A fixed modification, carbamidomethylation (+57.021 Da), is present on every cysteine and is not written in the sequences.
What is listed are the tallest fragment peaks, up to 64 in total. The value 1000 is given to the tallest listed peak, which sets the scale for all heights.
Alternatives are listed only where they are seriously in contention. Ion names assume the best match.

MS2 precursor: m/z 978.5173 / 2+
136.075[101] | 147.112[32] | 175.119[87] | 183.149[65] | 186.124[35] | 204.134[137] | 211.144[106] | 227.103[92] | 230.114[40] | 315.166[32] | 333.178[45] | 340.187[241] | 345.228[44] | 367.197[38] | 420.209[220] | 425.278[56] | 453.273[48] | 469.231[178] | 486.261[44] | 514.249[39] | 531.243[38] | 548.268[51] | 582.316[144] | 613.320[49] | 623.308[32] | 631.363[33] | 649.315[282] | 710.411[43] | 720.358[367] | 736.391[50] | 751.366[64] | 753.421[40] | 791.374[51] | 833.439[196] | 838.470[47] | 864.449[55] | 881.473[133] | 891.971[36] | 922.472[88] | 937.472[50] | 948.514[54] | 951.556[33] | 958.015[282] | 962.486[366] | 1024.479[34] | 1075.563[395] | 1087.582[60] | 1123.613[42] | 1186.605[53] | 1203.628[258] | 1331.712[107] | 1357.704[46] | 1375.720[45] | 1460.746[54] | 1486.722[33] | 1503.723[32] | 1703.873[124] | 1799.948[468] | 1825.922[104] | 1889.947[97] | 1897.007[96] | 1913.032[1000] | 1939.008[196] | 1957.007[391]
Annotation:
ion	m/z
y1 +K	147.112
y2 +G	204.134
y3 +E	333.178
y4 +S	420.209
y5 +Q	548.268
y6 +T	649.315
y7 +A	720.358
y8 +I	833.439
y9 +E	962.486
y10 +L	1075.563
y11 +Q	1203.628
b2 +IP	211.144
b3 +E	340.187
b4 +L	453.273
b5 +E	582.316
b6 +K[Carbamyl]	753.421
b7 +Q	881.473
b9 +LE	1123.613
y2-H2O	186.124
y3-H2O	315.166
y5-NH3	531.243
y11-NH3	1186.605
y12-NH3	1357.704
y13-NH3	1486.722
y16-NH3	1825.922
b6-NH3	736.391
b7-NH3	864.449
a2	183.149
a4	425.278
int(PE)	227.103
int(TQ)	230.114
int(PELE)	469.231
First choice: IPELEK[Carbamyl]QLEIATQSEGK
Estimated confidence: 90%
Modifications: carbamylation on K6
Calculated monoisotopic mass: 1955.0211 Da
Precursor mass error: -0.6 ppm
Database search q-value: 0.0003
Measured neutral mass: 1955.020 Da
Order not fixed by the main ion series: I1-P2

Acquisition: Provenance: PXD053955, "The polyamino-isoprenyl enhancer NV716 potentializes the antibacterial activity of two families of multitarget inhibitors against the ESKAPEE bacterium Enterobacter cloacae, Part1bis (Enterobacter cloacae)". Sample source (organism): Enterobacter cloacae. The sample: strain: ATCC 23355; material: cell lysate; extract: streptavidin enrichment of click-labelled proteins. The peptides come from proteins digested with trypsin. Mass spectrometer used: Q Exactive Plus. Charge deconvolution was applied to those fragments whose charge was readable.